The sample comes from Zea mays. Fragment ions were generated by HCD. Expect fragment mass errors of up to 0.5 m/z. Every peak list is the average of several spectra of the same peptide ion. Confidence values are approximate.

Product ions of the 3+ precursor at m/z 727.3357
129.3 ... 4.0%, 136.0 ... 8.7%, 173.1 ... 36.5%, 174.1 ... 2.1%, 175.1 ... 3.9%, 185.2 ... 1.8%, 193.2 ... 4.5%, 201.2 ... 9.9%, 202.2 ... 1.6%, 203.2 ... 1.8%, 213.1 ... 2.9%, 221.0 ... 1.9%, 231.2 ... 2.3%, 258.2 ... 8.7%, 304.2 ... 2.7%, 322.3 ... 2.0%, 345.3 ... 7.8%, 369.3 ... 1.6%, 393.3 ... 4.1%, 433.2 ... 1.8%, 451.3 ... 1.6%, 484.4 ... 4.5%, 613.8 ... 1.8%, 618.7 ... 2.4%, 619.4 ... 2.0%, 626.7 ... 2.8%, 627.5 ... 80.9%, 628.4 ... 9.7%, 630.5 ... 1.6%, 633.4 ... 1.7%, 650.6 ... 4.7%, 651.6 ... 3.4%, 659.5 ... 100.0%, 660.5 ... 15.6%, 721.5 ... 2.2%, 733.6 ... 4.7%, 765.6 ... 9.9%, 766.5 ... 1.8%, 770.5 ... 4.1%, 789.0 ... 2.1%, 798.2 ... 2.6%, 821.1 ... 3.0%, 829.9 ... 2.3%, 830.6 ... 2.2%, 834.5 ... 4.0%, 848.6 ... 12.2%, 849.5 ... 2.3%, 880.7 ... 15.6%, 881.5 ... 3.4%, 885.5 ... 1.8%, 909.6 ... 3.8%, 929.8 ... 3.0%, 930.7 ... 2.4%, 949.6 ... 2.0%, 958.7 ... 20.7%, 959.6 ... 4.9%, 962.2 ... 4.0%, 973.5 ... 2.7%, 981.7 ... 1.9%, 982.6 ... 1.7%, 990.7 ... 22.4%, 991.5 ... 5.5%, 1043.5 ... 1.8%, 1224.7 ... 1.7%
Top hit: SLGYTEPDPRDDLGGM[Oxidation]DVAR (prob. 0.99)
Modified residues: oxidation on M16
Molecular formula: C90H142N26O35S
Monoisotopic mass: 2178.9852 Da
Explained intensity: 48%
Order not shown by the fragments: S1-L2, P7-D8, P9-D12, L13-G15, M16-D17, V18-A19
Identified fragments:
659.5,y12++
173.1,a2+
990.7,y18++
880.7,y16++
765.6,y14++
201.2,b2+
136.0,Y immonium
258.2,b3+
345.3,y3+
962.2,y17++
834.5,y8+
175.1,y1+
909.6,b17-H2O++
304.2,y5++
829.9,y15++